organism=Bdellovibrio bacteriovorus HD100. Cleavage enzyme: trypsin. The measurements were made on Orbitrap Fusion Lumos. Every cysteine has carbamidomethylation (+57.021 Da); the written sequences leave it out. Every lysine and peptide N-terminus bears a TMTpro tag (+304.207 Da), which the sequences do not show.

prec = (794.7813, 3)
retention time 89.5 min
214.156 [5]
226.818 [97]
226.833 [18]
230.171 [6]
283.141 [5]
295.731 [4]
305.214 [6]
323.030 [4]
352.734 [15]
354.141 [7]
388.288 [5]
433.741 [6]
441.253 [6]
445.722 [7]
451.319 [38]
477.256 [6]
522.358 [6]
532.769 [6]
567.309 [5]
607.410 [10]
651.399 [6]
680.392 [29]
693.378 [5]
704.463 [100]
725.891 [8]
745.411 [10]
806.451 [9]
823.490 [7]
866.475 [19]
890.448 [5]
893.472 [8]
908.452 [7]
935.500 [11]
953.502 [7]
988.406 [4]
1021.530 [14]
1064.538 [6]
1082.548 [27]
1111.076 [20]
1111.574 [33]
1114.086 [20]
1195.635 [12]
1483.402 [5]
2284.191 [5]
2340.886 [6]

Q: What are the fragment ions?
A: 704.463 -> y4 | 451.319 -> y1 | 680.392 -> b3 | 1082.548 -> b6 | 866.475 -> b4 | 352.734 -> y4 2+ | 1195.635 -> b7 | 935.500 -> b5-H2O | 607.410 -> y3 | 953.502 -> b5 | 305.214 -> intact tag | 1064.538 -> b6-H2O | 567.309 -> b2

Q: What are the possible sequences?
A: DFLWSELQQNIPGVK, secure

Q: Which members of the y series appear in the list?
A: y1, y3 and y4.

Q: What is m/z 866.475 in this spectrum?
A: The annotation at m/z 866.475 is b4, which stands for the first 4 residues (DFLW), charge 1+.